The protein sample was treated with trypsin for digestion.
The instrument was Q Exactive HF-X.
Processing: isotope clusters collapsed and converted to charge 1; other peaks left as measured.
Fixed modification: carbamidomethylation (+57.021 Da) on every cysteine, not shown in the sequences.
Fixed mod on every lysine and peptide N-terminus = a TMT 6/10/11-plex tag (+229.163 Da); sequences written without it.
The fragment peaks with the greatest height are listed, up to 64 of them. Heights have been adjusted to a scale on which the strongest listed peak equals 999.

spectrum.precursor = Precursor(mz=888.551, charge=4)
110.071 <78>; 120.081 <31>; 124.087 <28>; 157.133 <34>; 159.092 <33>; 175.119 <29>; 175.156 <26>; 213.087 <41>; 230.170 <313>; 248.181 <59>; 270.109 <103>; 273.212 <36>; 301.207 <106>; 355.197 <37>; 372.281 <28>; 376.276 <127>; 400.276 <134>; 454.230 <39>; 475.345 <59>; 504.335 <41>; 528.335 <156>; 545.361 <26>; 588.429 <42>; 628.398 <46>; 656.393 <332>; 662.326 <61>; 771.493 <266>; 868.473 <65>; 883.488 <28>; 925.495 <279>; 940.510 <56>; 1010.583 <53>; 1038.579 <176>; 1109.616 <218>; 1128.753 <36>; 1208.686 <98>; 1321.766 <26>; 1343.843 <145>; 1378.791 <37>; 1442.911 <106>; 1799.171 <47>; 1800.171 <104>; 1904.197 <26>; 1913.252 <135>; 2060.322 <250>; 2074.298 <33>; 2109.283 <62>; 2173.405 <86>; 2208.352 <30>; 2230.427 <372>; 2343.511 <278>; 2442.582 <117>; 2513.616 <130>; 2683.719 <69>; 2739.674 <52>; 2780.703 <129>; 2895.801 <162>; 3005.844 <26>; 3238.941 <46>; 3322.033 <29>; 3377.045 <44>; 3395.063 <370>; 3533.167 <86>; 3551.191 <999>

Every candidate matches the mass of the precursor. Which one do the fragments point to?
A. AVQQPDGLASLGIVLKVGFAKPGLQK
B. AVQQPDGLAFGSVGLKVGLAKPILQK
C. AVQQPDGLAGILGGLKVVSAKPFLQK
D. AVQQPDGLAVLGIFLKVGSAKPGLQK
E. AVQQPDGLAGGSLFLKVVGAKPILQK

D. b and y ions that find a matching peak: 17 for A, 14 for B, 14 for C, 30 for D and 14 for E.

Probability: 99%
Assigned peaks: {"376.276": "y1 +K", "504.335": "y2 +Q", "771.493": "y5 +PGL", "1128.753": "y6 +K", "1343.843": "y9 +GSA", "1442.911": "y10 +V", "1800.171": "y11 +K", "1913.252": "y12 +L", "2060.322": "y13 +F", "2173.405": "y14 +I", "2230.427": "y15 +G", "2343.511": "y16 +L", "2442.582": "y17 +V", "2513.616": "y18 +A", "2683.719": "y20 +GL", "2895.801": "y22 +PD", "301.207": "b1 +A", "400.276": "b2 +V", "528.335": "b3 +Q", "656.393": "b4 +Q", "868.473": "b6 +PD", "925.495": "b7 +G", "1038.579": "b8 +L", "1109.616": "b9 +A", "1208.686": "b10 +V", "1321.766": "b11 +L", "1378.791": "b12 +G", "2109.283": "b16", "2208.352": "b17 +V", "2780.703": "b21", "3005.844": "y23-H2O", "273.212": "a1", "372.281": "a2", "628.398": "a4", "1010.583": "a8", "3551.191": "prec", "213.087": "internal PD", "270.109": "internal PDG", "454.230": "internal PDGLA", "120.081": "Imm-F", "230.170": "whole tag"}